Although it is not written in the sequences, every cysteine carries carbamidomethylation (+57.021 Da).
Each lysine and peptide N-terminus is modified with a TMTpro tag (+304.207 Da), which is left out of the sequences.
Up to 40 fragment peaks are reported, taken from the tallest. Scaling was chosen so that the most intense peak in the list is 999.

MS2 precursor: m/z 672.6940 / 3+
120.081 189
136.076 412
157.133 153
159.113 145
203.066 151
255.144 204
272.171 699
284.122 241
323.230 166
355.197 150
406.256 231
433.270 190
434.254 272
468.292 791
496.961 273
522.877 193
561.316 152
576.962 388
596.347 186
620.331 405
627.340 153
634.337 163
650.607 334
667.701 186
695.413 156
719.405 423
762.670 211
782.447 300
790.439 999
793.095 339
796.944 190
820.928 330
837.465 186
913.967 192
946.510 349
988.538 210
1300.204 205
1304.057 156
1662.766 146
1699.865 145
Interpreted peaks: 272.171 -> y2 +PR, 468.292 -> y4 +PV, 596.347 -> y5 +Q, 695.413 -> y6 +V, 782.447 -> y7 +S, 434.254 -> b1 +E, 620.331 -> b2 +W, 719.405 -> b3 +V, 790.439 -> b4 +A, 255.144 -> y2-NH3, 406.256 -> a1, 203.066 -> SD internal
Interpretation: EWVAIESDSVQPVPR
Est. probability: 99%
Modifications: only the fixed ones
Theoretical neutral mass: 2015.0648 Da
Share of listed intensity explained: 44%
Bonds covered: 9 of 14
Order not shown by the fragments: I5-D8, P12-V13, P14-R15

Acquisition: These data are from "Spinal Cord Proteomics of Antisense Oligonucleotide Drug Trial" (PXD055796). The material is from Homo sapiens. The sample: run type: fraction series; material: spinal cord tissue; extract: high-pH reversed-phase peptide fraction; fraction: 60. The enzyme used for digestion was trypsin. MS2 spectra: HCD, acquired on Orbitrap Astral.